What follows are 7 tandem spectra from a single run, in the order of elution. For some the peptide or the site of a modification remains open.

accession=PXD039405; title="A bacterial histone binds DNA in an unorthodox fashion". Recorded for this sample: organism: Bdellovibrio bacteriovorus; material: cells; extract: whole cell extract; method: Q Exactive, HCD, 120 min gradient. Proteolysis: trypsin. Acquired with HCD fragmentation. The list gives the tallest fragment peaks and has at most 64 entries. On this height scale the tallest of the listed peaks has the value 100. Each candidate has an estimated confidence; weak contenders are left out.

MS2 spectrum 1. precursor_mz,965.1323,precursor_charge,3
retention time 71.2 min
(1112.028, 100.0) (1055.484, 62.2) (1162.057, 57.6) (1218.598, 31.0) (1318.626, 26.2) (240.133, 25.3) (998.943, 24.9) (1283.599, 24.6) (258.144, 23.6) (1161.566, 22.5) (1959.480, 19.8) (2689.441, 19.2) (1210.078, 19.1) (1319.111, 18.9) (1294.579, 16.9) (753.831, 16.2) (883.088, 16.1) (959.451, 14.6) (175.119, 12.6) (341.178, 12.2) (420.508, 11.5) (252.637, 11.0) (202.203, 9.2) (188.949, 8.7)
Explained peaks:
mz,ion
175.119,y1 +R
1294.579,y12
998.943,y18++
1055.484,y19++ +L
1112.028,y20++ +I
1161.566,y21++ +V
1218.598,y22++ +N
258.144,b3 +ASV
753.831,y14-H2O++
1210.078,y22-NH3++
240.133,b3-H2O
1162.057,y21++ isotope
Likeliest peptide: ASVAQNVILNETKDDATGNKTDEDSTR via the M+1 peak
ID confidence: more likely than not, 75%
Other candidates: ASVAQN(+0.98)VILNETKDDATGNKTDEDSTR (less likely, 5%); ASVAQ(+0.98)NVILNETKDDATGNKTDEDSTR (less likely, 5%)
A deamidated peptide is hard to tell from a heavier isotope of the unmodified one.

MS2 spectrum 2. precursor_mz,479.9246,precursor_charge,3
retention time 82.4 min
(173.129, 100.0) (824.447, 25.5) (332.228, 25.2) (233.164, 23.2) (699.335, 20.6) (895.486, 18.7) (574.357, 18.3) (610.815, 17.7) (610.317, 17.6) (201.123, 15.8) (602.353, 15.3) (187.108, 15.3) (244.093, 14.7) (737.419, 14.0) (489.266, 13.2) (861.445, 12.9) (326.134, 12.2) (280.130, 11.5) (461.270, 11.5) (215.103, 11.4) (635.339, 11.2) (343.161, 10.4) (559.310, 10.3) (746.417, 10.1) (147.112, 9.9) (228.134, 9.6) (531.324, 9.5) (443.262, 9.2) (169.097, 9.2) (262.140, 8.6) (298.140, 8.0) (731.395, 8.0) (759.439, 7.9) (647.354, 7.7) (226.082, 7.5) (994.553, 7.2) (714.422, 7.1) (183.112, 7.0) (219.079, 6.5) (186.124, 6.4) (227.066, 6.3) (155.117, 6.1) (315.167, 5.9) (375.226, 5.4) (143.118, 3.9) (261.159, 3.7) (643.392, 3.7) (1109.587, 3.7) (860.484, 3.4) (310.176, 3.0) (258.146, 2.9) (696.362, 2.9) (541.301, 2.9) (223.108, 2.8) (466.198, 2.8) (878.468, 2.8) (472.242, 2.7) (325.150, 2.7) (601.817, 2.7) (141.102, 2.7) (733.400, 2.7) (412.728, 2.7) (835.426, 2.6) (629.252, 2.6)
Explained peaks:
mz,ion
147.112,y1 +K
332.228,y2 +K(+57.02)
461.270,y3 +E
574.357,y4 +L
737.419,y5 +Y
824.447,y6 +S
412.728,y6++
895.486,y7 +A
994.553,y8 +V
1109.587,y9 +D
201.123,b2 +TV
443.262,y3-H2O
878.468,y7-NH3
489.266,y8-NH3++
610.317,y10-H2O++
610.815,y10-NH3++
183.112,b2-H2O
173.129,a2
187.108,int(DV-CO)
215.103,int(DV)
228.134,int(VQ)
244.093,int(QD)
258.146,int(VAS)
315.167,int(EK(+57.02))
343.161,int(VQD)
Likeliest peptide: TVQDVASYLEK(+57.02)K
ID confidence: highly likely, 85%
Other candidates: TVQDVASYLEKK(+57.02) (less likely, 5%)
Too few site-determining ions to place the modification firmly.

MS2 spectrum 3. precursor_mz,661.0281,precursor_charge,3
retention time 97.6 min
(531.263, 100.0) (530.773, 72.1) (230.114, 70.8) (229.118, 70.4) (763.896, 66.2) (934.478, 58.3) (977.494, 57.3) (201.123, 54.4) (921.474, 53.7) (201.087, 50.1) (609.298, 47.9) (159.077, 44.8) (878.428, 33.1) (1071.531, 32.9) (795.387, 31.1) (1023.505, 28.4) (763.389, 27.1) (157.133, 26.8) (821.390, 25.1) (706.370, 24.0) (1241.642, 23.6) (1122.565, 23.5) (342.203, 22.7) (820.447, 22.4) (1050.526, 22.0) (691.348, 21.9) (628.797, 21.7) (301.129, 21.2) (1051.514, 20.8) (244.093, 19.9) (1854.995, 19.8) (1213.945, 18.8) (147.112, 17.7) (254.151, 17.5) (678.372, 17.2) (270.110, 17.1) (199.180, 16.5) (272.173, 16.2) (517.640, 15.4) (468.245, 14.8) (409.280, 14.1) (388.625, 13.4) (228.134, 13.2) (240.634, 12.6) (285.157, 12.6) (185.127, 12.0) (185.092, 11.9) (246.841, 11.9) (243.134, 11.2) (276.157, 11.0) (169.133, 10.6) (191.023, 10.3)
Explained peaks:
mz,ion
272.173,y2 +PR
821.390,y7
934.478,y8 +L
1071.531,y9 +H
1241.642,y11 +GI
706.370,y13++ +GI
763.389,y14++ +N
229.118,b2 +LD
342.203,b3 +L
201.123,a2
228.134,int(GIG)
285.157,int(ING)
763.896,y14++ isotope
Likeliest peptide: LDLINGIGIHLMGHSHPR via the M+1 peak
ID confidence: highly likely, 90%
Other candidates: LDLIN(+0.98)GIGIHLMGHSHPR (less likely, 5%)
A deamidated peptide is hard to tell from a heavier isotope of the unmodified one.

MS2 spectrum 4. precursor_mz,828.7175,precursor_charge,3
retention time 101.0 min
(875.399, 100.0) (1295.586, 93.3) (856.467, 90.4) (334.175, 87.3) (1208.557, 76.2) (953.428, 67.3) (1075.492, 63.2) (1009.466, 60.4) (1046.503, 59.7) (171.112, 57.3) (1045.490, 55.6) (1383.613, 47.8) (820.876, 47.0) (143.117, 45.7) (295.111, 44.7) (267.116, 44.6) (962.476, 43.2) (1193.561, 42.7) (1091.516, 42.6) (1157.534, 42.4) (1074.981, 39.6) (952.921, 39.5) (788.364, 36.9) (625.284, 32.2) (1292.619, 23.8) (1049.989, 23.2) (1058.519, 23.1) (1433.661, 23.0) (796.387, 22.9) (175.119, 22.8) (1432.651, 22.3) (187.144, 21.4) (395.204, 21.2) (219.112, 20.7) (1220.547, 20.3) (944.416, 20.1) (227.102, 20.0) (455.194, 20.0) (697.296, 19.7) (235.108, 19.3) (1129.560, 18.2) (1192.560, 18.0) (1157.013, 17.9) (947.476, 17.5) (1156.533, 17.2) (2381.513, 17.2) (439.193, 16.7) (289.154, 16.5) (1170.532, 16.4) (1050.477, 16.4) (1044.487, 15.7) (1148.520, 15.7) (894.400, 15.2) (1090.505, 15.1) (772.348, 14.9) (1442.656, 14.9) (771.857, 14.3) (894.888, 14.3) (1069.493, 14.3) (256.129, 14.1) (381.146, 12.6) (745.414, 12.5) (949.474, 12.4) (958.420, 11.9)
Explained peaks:
mz,ion
175.119,y1 +R
395.204,y3 +GY
625.284,y5 +TE
788.364,y6 +Y
875.399,y7 +S
1045.490,y9 +GI
1208.557,y10 +Y
1295.586,y11 +S
1432.651,y12 +H
952.921,y16++
1009.466,y17++ +L
1074.981,y18++ +M
1156.533,y19++ +Y
171.112,b2 +VA
334.175,b3 +Y
1050.477,b9
1044.487,b18++
771.857,y13-H2O++
772.348,y13-NH3++
944.416,y16-NH3++
1170.532,b10-NH3
143.117,a2
235.108,int(AY)
267.116,int(YM-CO)
295.111,int(YM)
953.428,y16++ isotope
1075.492,y18++ isotope
1433.661,y12 isotope
Likeliest peptide: VAYMLTQDQHSYGISYTEGYR via the M+2 peak
ID confidence: almost certain, 99%

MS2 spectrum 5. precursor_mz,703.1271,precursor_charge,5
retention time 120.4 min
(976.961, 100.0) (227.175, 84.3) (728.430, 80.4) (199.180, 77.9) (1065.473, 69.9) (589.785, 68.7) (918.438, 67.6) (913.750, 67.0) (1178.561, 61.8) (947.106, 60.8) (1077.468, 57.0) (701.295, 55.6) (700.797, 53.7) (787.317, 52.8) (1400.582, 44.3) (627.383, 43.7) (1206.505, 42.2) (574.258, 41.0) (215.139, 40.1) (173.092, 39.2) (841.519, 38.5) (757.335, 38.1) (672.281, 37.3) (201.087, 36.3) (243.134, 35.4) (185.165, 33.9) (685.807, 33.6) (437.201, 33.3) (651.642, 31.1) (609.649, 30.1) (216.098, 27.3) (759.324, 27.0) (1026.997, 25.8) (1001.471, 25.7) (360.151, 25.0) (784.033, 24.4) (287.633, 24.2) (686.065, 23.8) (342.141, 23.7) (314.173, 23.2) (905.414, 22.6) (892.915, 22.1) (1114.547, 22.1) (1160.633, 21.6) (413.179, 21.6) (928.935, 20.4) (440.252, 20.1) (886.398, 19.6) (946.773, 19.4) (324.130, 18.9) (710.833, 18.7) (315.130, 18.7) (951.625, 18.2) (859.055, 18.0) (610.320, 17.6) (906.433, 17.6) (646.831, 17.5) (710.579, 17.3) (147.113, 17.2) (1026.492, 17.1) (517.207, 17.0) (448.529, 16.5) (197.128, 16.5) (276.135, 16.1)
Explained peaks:
mz,ion
437.201,y3 +MMR
574.258,y4 +H
287.633,y4++
905.414,y7 +SML
1077.468,y9 +GD
1206.505,y10 +E
672.281,y11++ +H
448.529,y11+++
1400.582,y12 +G
700.797,y12++
757.335,y13++ +I
892.915,y16++ +SAL
976.961,y18++ +PA
651.642,y18+++
1026.492,y19++ +V
913.750,y24+++
946.773,y25+++ +V
360.151,b4
342.141,b4-H2O
413.179,b5-H2O
314.173,int(AEL)
324.130,int(GHE)
440.252,int(PASAL)
701.295,y12++ isotope
947.106,y25+++ isotope
1026.997,y19++ isotope
Likeliest peptide: GSNTAELVFQDC(+57.02)HVPASALIGHEGDSMLHMMR via the M+1 peak
ID confidence: highly likely, 90%

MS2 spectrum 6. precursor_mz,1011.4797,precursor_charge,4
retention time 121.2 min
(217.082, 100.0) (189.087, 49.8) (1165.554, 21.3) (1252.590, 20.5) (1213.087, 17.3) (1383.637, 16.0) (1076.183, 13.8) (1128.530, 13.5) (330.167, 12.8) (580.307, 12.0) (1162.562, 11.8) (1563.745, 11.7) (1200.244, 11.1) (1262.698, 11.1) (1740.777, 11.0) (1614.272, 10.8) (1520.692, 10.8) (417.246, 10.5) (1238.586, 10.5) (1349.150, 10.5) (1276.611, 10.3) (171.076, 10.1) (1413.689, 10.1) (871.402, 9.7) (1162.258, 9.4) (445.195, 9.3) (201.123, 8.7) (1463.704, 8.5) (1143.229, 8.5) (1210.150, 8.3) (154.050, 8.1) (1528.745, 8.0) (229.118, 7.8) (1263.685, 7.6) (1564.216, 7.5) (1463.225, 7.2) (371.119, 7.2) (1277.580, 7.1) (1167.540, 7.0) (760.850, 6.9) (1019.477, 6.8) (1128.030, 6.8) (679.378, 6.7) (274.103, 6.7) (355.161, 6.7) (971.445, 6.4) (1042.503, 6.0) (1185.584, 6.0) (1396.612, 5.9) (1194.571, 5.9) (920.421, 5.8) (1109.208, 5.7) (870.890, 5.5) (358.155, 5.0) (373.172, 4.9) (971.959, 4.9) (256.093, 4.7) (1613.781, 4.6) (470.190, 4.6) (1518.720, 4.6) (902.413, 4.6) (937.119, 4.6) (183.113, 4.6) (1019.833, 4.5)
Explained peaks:
mz,ion
417.246,y4
580.307,y5 +Y
679.378,y6 +V
1165.554,y10
1252.590,y11 +S
1383.637,y12 +M
1520.692,y13 +H
760.850,y13++
1740.777,y15 +GY
870.890,y15++
920.421,y16++ +V
1128.030,y20++
1213.087,y22++ +GL
1463.704,y26++
1563.745,y28++ +AE
1614.272,y29++ +T
1143.229,y31+++ +TV
1200.244,y33+++ +NG
1238.586,y34+++ +D
217.082,b2 +SE
330.167,b3 +L
445.195,b4 +D
189.087,a2
183.113,int(TV-H2O)
201.123,int(TV)
229.118,int(LD)
1128.530,y20++ isotope
Likeliest peptide: SELDNGTVTAEVESK(+58.01)GLTNVTVGYHMSPEMEVYGNVK
ID confidence: more likely than not, 70%

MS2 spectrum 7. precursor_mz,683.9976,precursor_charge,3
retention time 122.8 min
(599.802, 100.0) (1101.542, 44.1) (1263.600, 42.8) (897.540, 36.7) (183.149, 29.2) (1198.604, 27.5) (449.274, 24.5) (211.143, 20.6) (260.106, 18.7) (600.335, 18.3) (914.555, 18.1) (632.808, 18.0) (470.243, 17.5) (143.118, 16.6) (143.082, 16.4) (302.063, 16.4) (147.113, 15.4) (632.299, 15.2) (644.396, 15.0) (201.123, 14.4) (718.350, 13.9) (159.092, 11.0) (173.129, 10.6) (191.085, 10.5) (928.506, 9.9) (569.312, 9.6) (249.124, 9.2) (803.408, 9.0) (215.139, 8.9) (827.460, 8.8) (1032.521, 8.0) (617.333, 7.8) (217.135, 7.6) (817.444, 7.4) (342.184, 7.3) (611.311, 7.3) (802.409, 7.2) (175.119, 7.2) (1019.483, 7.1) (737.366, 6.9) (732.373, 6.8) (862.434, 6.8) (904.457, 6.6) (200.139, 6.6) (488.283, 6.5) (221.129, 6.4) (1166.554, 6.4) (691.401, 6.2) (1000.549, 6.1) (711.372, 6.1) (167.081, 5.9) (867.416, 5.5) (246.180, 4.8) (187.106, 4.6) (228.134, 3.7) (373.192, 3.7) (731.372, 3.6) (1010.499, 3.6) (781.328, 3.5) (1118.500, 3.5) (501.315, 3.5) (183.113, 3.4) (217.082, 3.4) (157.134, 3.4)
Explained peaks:
mz,ion
147.113,y1 +K
718.350,y6
904.457,y8 +SV
1019.483,y9 +D
1166.554,y10 +F
1263.600,y11 +P
632.299,y11++
611.311,y16+++
737.366,y13-NH3++
867.416,b8-NH3
191.085,a2
Likeliest peptide: SMPLMQVPFDSVHTFGEK
ID confidence: highly likely, 90%